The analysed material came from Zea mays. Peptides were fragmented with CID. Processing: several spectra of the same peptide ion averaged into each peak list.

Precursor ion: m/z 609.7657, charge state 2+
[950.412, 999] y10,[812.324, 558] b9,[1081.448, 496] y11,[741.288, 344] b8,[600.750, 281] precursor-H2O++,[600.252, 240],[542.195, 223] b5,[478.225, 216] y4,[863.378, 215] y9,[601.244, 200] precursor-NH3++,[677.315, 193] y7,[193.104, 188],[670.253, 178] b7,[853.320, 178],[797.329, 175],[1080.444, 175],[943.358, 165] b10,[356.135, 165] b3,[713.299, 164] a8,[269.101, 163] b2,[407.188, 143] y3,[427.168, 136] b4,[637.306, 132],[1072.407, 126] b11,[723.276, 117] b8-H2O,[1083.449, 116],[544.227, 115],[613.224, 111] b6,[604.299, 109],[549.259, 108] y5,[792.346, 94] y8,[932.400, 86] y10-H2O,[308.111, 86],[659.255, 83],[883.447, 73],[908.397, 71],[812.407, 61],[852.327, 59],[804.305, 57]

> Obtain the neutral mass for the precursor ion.
Neutral mass = 2 × (m/z − 1.00728) = 1217.517 Da.

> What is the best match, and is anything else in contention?
1) HMSADAGAAMEK [99%]